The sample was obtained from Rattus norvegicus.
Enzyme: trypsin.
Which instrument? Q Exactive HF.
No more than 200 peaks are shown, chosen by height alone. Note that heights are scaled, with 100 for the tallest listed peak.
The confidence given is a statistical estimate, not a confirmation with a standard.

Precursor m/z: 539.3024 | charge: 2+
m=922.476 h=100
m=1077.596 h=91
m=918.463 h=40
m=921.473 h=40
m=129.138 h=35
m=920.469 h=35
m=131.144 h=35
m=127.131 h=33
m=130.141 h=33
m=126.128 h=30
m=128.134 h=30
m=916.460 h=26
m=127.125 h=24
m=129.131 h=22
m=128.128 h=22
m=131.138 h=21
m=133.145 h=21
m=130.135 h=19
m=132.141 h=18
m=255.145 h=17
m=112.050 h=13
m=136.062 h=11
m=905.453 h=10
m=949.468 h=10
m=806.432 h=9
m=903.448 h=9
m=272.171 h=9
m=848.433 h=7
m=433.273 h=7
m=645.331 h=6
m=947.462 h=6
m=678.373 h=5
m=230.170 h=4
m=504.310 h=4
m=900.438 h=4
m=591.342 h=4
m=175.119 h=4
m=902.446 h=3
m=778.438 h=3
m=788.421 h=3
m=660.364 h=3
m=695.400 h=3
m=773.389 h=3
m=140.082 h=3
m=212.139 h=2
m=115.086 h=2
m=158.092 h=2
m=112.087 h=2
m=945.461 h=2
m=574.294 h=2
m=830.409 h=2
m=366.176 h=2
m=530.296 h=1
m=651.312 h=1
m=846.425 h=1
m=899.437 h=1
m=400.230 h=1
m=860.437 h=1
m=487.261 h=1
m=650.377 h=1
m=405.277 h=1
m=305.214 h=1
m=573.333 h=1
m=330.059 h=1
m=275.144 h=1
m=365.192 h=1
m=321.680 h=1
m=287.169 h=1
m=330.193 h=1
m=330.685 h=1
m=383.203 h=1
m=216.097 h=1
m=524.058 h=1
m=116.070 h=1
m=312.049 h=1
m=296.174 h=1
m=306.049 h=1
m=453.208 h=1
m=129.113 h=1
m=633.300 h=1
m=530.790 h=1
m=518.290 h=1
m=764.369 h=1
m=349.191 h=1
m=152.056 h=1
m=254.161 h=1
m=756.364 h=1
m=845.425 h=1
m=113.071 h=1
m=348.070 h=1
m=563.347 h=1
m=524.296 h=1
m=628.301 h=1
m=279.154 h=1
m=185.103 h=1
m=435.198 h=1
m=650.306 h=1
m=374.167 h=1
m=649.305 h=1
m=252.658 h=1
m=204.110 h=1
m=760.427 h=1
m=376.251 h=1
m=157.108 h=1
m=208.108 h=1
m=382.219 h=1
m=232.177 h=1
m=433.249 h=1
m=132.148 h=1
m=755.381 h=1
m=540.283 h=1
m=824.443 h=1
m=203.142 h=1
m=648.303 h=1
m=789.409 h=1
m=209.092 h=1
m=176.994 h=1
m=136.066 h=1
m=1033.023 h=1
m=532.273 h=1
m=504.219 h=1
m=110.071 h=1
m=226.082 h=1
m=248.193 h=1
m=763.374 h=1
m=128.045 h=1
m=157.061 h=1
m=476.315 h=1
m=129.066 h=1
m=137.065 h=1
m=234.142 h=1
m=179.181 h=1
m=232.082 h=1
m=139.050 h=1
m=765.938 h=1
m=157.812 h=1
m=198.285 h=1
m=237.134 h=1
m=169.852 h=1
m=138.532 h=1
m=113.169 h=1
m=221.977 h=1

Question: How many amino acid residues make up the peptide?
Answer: Number of residues: 7.

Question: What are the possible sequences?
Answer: [+304.2071]-QASSQPR 0.99

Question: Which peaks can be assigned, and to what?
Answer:
112.087,R-NH3 immonium
126.128,tag reporter
127.125,tag reporter
127.131,tag reporter
128.128,tag reporter
128.134,tag reporter
129.113,R immonium
129.131,tag reporter
129.138,tag reporter
130.135,tag reporter
130.141,tag reporter
131.138,tag reporter
131.144,tag reporter
132.141,tag reporter
132.148,tag reporter
133.145,tag reporter
157.108,y1-H2O
158.092,y1-NH3
175.119,y1
254.161,y2-H2O
255.145,y2-NH3
272.171,y2
305.214,tag ion
382.219,y3-H2O
383.203,y3-NH3
400.230,y3
405.277,a1
433.273,b1
476.315,a2
487.261,y4
504.310,b2
530.296,prec-H2O 2+
530.790,prec-NH3 2+
563.347,a3
573.333,b3-H2O
574.294,y5
591.342,b3
628.301,y6-NH3
645.331,y6
650.377,a4
660.364,b4-H2O
678.373,b4
778.438,a5
788.421,b5-H2O
789.409,b5-NH3
806.432,b5
1077.596,prec

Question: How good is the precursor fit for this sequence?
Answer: Error +0.3 ppm vs. calculated m/z 539.3022.

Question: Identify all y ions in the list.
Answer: y1, y2, y3, y4, y5 and y6.

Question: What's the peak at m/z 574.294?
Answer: Ion: y5. m/z: 574.294. Corresponds to the last 5 residues (SSQPR), charge 1+.